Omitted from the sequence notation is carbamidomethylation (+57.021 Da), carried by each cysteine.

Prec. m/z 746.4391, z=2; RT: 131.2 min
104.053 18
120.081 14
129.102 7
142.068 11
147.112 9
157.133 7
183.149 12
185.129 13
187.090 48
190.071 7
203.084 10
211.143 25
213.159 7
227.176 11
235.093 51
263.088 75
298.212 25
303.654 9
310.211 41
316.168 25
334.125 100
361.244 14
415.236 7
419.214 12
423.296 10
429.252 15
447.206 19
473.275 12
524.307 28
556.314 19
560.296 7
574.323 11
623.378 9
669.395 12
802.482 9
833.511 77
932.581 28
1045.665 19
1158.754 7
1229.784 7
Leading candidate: MMALLVPLVYTIK [almost certain, 99%]
Modified residues: none
Monoisotopic mass: 1490.8605 Da
Precursor error: +2.1 ppm
Intensity explained: 84%
Taxon: Homo sapiens
Cleavage: one end was not made by the enzyme
Assigned peaks: 147.11 y1, 361.24 y3, 524.31 y4, 623.38 y5, 833.51 y7, 932.58 y8, 1045.67 y9, 1158.75 y10, 1229.78 y11, 263.09 b2, 334.13 b3, 447.21 b4, 560.30 b5, 129.10 y1-H2O, 235.09 a2, 419.21 a4, 157.13 internal AL-CO, 183.15 internal PL-CO, 185.13 internal AL, 203.08 internal MA, 211.14 internal PL, 213.16 internal LV, 227.18 internal LL, 298.21 internal ALL, 310.21 internal LVP, 316.17 internal MAL, 423.30 internal LLVP, 429.25 internal MALL, 473.28 internal PLVY, 574.32 internal PLVYT, 104.05 M immonium

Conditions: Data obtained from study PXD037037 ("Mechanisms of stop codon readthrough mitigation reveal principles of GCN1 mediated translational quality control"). Species listed for the study: Caenorhabditis elegans and Homo sapiens. Proteolysis was carried out with trypsin. MS instrument: Q Exactive HF | fragmentation: HCD.